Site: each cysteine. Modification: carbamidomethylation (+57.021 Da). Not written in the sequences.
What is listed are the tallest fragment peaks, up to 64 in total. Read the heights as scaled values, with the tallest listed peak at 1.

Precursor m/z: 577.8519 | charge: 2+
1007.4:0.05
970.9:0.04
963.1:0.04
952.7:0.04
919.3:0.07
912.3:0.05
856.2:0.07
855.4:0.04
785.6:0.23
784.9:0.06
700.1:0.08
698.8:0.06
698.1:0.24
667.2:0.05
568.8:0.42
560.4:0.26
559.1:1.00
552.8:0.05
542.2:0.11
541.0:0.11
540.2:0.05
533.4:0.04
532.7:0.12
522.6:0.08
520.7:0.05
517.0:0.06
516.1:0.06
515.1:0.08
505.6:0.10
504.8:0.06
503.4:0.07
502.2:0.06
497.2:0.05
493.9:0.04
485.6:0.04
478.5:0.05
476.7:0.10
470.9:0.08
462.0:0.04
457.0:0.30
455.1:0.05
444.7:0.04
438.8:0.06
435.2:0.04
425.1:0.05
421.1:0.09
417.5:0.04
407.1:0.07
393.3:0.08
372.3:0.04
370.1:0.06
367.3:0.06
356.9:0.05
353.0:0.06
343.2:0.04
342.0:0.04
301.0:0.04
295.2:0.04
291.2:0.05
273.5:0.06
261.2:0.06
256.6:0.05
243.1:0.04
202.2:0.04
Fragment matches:
342.0 → a4
353.0 → b4-NH3
393.3 → y7++
457.0 → b5
476.7 → y9-H2O++
542.2 → y10++
568.8 → precursor-H2O++
667.2 → b7
698.1 → y6
856.2 → y8
Candidate sequences: {"ALNASPLTVLR": "98%"}
PTMs: none | Formula: C51H91N15O15 | Calculated mass: 1153.6819 Da | Explained intensity: 25% | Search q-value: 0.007

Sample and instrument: Digestion was done with trypsin. Fragmentation was carried out by CID, with LTQ Orbitrap as the instrument. Expect fragment mass errors of up to 0.5 m/z.